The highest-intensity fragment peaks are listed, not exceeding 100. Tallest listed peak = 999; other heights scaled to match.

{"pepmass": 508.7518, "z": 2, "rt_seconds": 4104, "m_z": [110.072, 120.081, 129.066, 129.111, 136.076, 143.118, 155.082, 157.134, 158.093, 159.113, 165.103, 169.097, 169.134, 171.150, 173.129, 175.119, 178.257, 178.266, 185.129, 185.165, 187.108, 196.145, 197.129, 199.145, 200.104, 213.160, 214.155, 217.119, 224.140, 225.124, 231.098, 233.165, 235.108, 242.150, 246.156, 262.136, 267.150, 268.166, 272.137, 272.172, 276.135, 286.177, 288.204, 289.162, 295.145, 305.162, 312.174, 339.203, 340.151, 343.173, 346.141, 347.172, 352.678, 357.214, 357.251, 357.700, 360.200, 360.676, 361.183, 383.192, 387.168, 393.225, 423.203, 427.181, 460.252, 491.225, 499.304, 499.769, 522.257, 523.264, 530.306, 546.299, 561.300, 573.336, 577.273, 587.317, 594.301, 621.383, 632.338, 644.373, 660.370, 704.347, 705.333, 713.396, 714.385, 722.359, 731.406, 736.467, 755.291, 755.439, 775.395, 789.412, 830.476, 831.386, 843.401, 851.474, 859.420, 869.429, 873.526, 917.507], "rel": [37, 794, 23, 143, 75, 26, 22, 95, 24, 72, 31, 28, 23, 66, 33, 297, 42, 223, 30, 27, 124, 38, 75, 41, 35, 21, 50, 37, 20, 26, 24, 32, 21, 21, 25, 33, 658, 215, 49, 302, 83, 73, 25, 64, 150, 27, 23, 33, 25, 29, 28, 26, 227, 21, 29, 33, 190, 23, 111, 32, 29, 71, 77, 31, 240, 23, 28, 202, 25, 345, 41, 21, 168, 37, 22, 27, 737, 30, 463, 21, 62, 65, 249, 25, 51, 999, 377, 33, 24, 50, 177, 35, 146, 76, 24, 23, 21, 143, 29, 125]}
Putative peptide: FFQAYANR
Est. probability: 99%
Lower-ranked matches: nothing close
Mods: none; Calculated mass: 1015.4876 Da; Mass error: +1.5 ppm; Share of listed intensity explained: 48%; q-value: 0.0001; Precursor neutral mass: 1015.489 Da
Ion assignments:
| m/z | ion |
|---|---|
| 120.081 | imm F |
| 136.076 | imm Y |
| 158.093 | y1-NH3+ |
| 175.119 | y1+ |
| 200.104 | int QA |
| 235.108 | int AY |
| 262.136 | y4++ |
| 267.150 | a2+ |
| 272.137 | y2-NH3+ |
| 276.135 | int FQ |
| 289.162 | y2+ |
| 295.145 | b2+ |
| 343.173 | y3-NH3+ |
| 347.172 | int FQA |
| 360.200 | y3+ |
| 423.203 | b3+ |
| 523.264 | y4+ |
| 577.273 | y5-NH3+ |
| 594.301 | y5+ |
| 705.333 | y6-NH3+ |
| 722.359 | y6+ |
| 869.429 | y7+ |
Another precursor seems to contribute: VSVVATGIDR (2+), giving b2+ 187.108, b3+ 286.177, y4+ 460.252, y5+ 561.300, y6+ 632.338, y7+ 731.406, y8+ 830.476, y9+ 917.507

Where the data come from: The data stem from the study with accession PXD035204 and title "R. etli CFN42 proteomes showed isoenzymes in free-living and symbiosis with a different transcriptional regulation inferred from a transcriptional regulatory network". Organism of origin: Rhizobium etli CFN 42. The sample was digested using trypsin. Fragment spectra were generated by HCD and measured on LTQ.